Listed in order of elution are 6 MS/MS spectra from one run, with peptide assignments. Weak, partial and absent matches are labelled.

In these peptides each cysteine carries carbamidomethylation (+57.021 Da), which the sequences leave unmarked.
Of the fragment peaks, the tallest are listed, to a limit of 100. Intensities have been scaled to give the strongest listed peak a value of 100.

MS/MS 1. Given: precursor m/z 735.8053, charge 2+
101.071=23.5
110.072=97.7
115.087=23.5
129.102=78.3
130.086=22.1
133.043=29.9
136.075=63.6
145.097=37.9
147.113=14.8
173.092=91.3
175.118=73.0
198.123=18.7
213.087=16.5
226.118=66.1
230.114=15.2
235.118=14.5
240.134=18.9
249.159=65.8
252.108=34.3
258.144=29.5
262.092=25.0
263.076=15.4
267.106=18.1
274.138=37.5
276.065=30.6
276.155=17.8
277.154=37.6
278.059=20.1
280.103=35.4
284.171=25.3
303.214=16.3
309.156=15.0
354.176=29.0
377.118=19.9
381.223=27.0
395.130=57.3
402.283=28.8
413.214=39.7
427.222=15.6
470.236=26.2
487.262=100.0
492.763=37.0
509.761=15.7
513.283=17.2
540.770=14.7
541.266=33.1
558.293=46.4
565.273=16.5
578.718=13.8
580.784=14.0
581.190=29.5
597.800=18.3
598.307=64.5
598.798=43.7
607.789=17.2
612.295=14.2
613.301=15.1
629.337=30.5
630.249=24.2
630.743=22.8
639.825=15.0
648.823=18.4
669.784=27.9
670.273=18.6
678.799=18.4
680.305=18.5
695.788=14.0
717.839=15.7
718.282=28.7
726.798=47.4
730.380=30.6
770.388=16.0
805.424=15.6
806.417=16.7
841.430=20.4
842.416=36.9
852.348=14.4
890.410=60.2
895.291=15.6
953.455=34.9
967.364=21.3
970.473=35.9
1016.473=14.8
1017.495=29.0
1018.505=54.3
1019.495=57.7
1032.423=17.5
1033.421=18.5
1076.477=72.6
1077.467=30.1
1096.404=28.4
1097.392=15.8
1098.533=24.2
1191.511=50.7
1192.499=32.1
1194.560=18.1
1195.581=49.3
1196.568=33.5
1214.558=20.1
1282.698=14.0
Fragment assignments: 175.118 -> y1+ | 487.262 -> y4+ | 558.293 -> y5+ | 629.337 -> y6+ | 730.380 -> y7+ | 890.410 -> y8+ | 1076.477 -> y10+ | 1191.511 -> y11+ | 280.103 -> b2+ | 395.130 -> b3+ | 581.190 -> b5+ | 470.236 -> y4-NH3+ | 541.266 -> y5-NH3+ | 262.092 -> b2-H2O+ | 263.076 -> b2-NH3+ | 377.118 -> b3-H2O+ | 895.291 -> b8-H2O+ | 252.108 -> a2+ | 726.798 -> p-H2O++ | 240.134 -> int. AAP | 110.072 -> immonium H | 133.043 -> immonium C(cam)
Interpretation: (+27.99)-NHDGECTAAPTNR
ID confidence: fairly high, 85%
Competing matches: something unlisted [very low, 15%]
Explained intensity: 31%
Protein: Nuclear pore complex protein Nup160 (NUP160, Q12769)
Protein positions: 1161-1173
Stretches of unproven order: N1-H2, G4-E5, P10-N12

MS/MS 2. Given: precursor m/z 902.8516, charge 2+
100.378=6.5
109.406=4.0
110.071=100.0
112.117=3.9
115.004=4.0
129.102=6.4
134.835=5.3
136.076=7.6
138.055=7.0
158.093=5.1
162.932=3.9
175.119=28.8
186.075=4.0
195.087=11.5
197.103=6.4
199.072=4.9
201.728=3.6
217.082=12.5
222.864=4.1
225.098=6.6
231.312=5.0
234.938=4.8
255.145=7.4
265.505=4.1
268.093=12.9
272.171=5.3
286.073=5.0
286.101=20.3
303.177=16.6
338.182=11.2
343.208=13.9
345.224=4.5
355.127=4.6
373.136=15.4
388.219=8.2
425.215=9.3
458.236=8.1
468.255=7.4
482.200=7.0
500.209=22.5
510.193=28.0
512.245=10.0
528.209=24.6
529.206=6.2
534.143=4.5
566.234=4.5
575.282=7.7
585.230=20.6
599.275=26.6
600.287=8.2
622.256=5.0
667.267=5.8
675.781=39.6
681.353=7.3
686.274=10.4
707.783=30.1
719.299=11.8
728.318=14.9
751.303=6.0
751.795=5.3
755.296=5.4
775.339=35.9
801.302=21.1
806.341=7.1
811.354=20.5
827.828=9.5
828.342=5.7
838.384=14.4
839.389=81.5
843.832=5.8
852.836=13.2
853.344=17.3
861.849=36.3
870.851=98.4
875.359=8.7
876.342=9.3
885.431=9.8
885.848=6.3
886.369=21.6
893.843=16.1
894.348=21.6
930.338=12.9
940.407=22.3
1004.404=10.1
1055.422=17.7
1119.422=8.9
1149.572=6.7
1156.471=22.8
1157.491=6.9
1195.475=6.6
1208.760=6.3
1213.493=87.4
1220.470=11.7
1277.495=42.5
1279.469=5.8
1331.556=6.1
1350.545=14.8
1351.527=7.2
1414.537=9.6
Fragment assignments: 175.119 -> y1+ | 338.182 -> y2+ | 425.215 -> y3+ | 512.245 -> y4+ | 599.275 -> y5+ | 728.318 -> y6+ | 875.359 -> y7+ | 1004.404 -> y8+ | 1119.422 -> y9+ | 1220.470 -> y10+ | 1277.495 -> y11+ | 1414.537 -> y12+ | 707.783 -> y12++ | 751.303 -> y13++ | 217.082 -> b2+ | 528.209 -> b5+ | 585.230 -> b6+ | 686.274 -> b7+ | 801.302 -> b8+ | 930.338 -> b9+ | 158.093 -> y1-NH3+ | 811.354 -> y7-CH4SO+ | 1055.422 -> y9-CH4SO+ | 1156.471 -> y10-CH4SO+ | 1213.493 -> y11-CH4SO+ | 675.781 -> y12-CH4SO++ | 719.299 -> y13-CH4SO++ | 199.072 -> b2-H2O+ | 286.101 -> b3-H2O+ | 373.136 -> b4-H2O+ | 510.193 -> b5-H2O+ | 500.209 -> a5+ | 870.851 -> p-CH4SO++ | 893.843 -> p-H2O++ | 894.348 -> p-NH3++ | 110.071 -> immonium H | 136.076 -> immonium Y
Interpretation: (+27.99)-STSSHGTDEM(+15.99)ESSSYR
ID confidence: fairly high, 85%
Competing matches: something unlisted [very low, 15%]
Explained intensity: 59%
Protein: PHD finger protein 6 (PHF6, Q8IWS0)
Protein positions: 181-196
Stretches of unproven order: S1-T2

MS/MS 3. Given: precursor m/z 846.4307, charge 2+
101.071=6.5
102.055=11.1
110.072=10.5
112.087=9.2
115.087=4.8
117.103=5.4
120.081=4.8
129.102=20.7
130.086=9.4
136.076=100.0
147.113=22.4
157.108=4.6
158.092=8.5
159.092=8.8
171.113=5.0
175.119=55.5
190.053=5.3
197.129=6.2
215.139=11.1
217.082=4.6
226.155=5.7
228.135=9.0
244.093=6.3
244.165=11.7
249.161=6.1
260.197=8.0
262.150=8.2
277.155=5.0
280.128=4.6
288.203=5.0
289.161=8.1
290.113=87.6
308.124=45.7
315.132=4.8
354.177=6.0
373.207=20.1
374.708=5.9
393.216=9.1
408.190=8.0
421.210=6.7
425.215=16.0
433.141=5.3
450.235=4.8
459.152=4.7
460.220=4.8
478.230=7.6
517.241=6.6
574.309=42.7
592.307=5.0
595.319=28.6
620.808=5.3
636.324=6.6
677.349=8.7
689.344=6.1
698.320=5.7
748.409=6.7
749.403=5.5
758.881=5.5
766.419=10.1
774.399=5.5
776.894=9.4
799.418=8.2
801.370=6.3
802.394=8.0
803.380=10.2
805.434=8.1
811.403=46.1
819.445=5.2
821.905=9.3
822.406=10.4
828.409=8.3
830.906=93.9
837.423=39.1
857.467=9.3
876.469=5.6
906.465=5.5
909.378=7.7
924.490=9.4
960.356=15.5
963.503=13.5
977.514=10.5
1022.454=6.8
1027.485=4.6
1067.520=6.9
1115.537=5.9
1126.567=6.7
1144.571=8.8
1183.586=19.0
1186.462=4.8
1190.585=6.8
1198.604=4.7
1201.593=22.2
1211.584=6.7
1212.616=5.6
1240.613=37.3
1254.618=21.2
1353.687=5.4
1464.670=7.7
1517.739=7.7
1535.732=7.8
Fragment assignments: 175.119 -> y1+ | 262.150 -> y2+ | 425.215 -> y3+ | 595.319 -> y5+ | 636.324 -> y12++ | 774.399 -> y14++ | 308.124 -> b3+ | 421.210 -> b4+ | 478.230 -> b5+ | 698.320 -> b7+ | 1517.739 -> b15+ | 157.108 -> y1-H2O+ | 158.092 -> y1-NH3+ | 408.190 -> y3-NH3+ | 819.445 -> y7-NH3+ | 977.514 -> y9-NH3+ | 1254.618 -> y12-NH3+ | 290.113 -> b3-H2O+ | 460.220 -> b5-H2O+ | 517.241 -> b6-H2O+ | 280.128 -> a3+ | 393.216 -> a4+ | 450.235 -> a5+ | 837.423 -> p-H2O++ | 228.135 -> int. LGG | 112.087 -> immonium R-NH3 | 136.076 -> immonium Y
Interpretation: GSYLGGYSAGR(+28.03)GIYSR
ID confidence: fairly high, 85%
Competing matches: something unlisted [very low, 15%]
Explained intensity: 40%
Protein: RNA-binding protein 47 (RBM47, A0AV96)
Protein positions: 395-410
Stretches of unproven order: G1-S2, G6-Y7, S8-R11, G12-I13

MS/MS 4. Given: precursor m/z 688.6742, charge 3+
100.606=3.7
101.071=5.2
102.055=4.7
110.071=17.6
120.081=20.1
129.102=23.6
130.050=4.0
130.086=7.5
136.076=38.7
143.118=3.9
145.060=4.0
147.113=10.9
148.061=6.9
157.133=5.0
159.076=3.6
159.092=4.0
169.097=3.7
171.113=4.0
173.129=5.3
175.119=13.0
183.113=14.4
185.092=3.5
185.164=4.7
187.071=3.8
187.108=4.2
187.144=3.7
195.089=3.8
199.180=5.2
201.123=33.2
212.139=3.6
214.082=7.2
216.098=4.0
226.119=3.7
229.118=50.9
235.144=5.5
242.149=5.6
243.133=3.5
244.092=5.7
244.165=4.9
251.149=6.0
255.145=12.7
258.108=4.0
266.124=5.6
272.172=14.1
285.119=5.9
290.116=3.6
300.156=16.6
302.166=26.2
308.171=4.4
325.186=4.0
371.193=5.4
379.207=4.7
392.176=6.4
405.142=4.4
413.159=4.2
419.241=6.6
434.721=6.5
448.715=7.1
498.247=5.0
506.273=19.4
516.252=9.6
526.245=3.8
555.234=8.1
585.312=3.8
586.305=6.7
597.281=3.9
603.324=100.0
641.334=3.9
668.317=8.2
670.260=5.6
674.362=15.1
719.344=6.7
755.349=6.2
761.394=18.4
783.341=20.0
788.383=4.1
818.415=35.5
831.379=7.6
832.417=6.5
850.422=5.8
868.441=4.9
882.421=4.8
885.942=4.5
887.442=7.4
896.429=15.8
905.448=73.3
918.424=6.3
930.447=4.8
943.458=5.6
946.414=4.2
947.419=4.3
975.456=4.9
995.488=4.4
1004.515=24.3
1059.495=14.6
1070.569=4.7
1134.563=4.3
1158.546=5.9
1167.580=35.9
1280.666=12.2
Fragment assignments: 175.119 -> y1+ | 272.172 -> y2+ | 1280.666 -> y13+ | 850.422 -> y18++ | 896.429 -> b19++ | 255.145 -> y2-NH3+ | 136.076 -> immonium Y
Interpretation: LYSSGSSTPTGLAGGSRDPPR with an M+1 precursor
ID confidence: low, 40%
Competing matches: something unlisted [low, 60%]

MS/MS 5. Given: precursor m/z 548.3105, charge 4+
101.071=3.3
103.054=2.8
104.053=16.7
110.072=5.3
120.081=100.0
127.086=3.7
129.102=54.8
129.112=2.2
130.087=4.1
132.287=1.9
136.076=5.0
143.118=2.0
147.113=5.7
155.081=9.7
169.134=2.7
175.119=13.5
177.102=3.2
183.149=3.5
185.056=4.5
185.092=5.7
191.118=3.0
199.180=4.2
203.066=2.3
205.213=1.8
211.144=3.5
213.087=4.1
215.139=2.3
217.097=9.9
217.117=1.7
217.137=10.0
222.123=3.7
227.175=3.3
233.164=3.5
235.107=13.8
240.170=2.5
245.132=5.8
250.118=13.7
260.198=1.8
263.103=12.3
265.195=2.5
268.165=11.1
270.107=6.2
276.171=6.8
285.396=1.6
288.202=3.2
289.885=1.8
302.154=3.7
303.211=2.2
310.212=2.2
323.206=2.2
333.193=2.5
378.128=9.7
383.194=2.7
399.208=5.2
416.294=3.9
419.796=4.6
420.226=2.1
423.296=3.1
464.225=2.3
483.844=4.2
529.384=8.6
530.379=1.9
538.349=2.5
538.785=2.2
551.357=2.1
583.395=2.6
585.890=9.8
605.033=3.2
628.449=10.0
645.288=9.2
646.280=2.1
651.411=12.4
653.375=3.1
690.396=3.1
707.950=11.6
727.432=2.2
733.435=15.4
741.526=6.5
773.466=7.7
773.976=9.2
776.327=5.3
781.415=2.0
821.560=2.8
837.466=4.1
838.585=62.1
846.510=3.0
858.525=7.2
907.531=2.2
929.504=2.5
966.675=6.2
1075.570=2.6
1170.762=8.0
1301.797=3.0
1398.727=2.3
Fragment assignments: 147.113 -> y1+ | 416.294 -> y3+ | 628.449 -> y5+ | 741.526 -> y6+ | 838.585 -> y7+ | 419.796 -> y7++ | 966.675 -> y8+ | 483.844 -> y8++ | 1170.762 -> y10+ | 585.890 -> y10++ | 1301.797 -> y11+ | 651.411 -> y11++ | 707.950 -> y12++ | 773.466 -> y13++ | 858.525 -> y15++ | 605.033 -> y16+++ | 263.103 -> b2+ | 378.128 -> b3+ | 645.288 -> b6+ | 776.327 -> b7+ | 129.102 -> y1-H2O+ | 130.087 -> y1-NH3+ | 821.560 -> y7-NH3+ | 235.107 -> a2+ | 127.086 -> int. PG-CO | 155.081 -> int. PG | 183.149 -> int. PL-CO | 185.092 -> int. DP-CO | 199.180 -> int. LL-CO | 211.144 -> int. PL | 213.087 -> int. DP | 217.137 -> int. LM-CO | 227.175 -> int. LL | 245.132 -> int. LM | 268.165 -> int. PGL | 270.107 -> int. DPG | 276.171 -> int. FK | 302.154 -> int. GLM | 310.212 -> int. PLV | 333.193 -> int. GFK | 383.194 -> int. DPGL | 399.208 -> int. PGLM | 423.296 -> int. PLVL | 104.053 -> immonium M | 120.081 -> immonium F
Interpretation: FDDPGLMLMGFKPLVLLK(+27.99)K
ID confidence: fairly high, 85%
Competing matches: something unlisted [very low, 15%]
Explained intensity: 73%
Protein: X-ray repair cross-complementing protein 6 (XRCC6, P12956)
Protein positions: 340-358
Stretches of unproven order: F1-D2, G5-L6, G10-F11, V15-L16, L17-K18

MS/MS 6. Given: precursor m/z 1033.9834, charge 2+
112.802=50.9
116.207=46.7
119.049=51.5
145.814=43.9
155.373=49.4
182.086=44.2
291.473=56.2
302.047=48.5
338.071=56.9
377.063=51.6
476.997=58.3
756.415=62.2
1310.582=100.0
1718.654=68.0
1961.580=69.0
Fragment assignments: -
Interpretation: no reliable match

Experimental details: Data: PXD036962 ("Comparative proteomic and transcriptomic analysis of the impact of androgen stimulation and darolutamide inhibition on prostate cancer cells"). The sample was sourced from Homo sapiens. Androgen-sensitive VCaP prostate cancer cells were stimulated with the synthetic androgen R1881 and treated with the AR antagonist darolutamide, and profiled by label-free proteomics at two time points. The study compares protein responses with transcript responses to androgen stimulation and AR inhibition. Recorded for this sample: strain: VCaP; material: prostate cancer cell line. Peptides were produced with trypsin as the protease. Instrument: Q Exactive Plus; fragmentation: HCD.